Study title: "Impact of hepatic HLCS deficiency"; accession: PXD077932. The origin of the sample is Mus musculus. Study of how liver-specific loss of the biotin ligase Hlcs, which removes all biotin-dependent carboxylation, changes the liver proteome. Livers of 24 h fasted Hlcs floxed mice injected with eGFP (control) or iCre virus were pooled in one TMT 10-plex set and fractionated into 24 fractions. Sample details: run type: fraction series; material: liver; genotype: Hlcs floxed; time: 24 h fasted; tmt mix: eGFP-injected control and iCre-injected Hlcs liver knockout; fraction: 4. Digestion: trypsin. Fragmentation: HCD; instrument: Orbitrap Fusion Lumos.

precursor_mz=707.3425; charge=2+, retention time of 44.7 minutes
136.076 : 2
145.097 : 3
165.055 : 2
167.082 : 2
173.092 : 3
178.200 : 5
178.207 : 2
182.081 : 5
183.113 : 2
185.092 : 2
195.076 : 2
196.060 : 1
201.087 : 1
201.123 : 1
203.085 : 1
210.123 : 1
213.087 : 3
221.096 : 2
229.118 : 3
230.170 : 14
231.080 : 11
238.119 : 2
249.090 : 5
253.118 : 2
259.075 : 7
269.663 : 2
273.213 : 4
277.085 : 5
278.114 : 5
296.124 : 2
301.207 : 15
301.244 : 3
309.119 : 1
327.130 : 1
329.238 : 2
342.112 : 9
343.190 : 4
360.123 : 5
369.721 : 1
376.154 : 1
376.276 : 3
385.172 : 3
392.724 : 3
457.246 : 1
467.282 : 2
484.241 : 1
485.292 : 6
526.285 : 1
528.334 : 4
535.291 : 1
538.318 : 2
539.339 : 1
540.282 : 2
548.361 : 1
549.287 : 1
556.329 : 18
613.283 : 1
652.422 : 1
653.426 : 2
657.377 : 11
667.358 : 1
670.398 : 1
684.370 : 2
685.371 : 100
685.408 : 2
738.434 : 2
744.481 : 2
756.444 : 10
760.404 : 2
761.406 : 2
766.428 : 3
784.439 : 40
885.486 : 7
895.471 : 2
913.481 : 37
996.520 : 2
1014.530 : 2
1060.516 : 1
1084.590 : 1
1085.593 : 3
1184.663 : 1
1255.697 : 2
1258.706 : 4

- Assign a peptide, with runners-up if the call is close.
  1. (+229.16)-APSAEVEM(+15.99)TAY - 99%

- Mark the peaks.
  * 182.081 = y1
* 253.118 = y2
* 301.207 = b1
* 485.292 = b3
* 556.329 = b4
* 685.371 = b5
* 784.439 = b6
* 913.481 = b7
* 1060.516 = b8
* 467.282 = b3-H2O
* 538.318 = b4-H2O
* 667.358 = b5-H2O
* 766.428 = b6-H2O
* 895.471 = b7-H2O
* 996.520 = b8-CH4SO
* 273.213 = a1
* 528.334 = a4
* 657.377 = a5
* 756.444 = a6
* 885.486 = a7
* 145.097 = int TA-CO
* 167.082 = int PS-H2O
* 173.092 = int TA
* 185.092 = int PS
* 201.087 = int AE
* 201.123 = int EV-CO
* 221.096 = int M(+15.99)T-CO
* 229.118 = int EV
* 231.080 = int M(+15.99)T-H2O
* 249.090 = int M(+15.99)T
* 259.075 = int EM(+15.99)-H2O
* 277.085 = int EM(+15.99)
* 376.154 = int VEM(+15.99)
* 385.172 = int PSAE
* 484.241 = int PSAEV
* 613.283 = int PSAEVE
* 136.076 = immonium Y
* 230.170 = intact tag